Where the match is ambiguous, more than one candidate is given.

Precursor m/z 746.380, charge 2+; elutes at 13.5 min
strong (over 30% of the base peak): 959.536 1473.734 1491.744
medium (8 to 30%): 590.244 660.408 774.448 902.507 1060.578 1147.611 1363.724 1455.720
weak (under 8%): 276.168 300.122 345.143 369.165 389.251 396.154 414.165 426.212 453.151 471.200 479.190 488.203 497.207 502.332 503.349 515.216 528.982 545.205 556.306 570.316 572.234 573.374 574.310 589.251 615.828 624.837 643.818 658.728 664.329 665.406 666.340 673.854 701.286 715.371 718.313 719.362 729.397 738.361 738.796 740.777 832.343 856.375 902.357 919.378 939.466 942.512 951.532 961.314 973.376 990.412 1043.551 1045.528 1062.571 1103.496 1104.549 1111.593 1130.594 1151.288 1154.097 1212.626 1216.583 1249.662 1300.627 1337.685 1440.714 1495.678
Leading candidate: GADTSTGQNSALLTR
Chance of being right: 99%
Elemental formula: C59H102N20O25; Matched intensity: 67%; Bond coverage: 11 of 14; Order not shown by the fragments: G1-D3, T14-R15
Labelled peaks: 276.168: y2, 345.143: b4, 389.251: y3, 414.165: b5-18, 502.332: y4, 515.216: b6-18, 572.234: b7-18, 573.374: y5, 574.310: y11(2+), 590.244: b7, 615.828: y12-18(2+), 624.837: y12(2+), 660.408: y6, 701.286: b8-17, 718.313: b8, 774.448: y7, 832.343: b9, 902.357: b10-17, 902.507: y8, 919.378: b10, 942.512: y9-17, 959.536: y9, 973.376: b11-17, 990.412: b11, 1043.551: y10-17, 1060.578: y10, 1103.496: b12, 1130.594: y11-17, 1147.611: y11, 1216.583: b13, 1491.744: precursor

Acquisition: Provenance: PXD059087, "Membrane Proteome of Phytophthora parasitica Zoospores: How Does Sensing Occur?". The sample was sourced from Phytophthora nicotianae. Sample details: material: zoospore flagella membrane fraction; time: zoospore stage; medium: V8 liquid medium, then 2% water agar for 7 days, zoospores released in water; extract: membrane-enriched (Mem-PER), SDS-PAGE gel band in-gel tryptic digest. The digest was prepared with trypsin. The instrument was timsTOF Pro.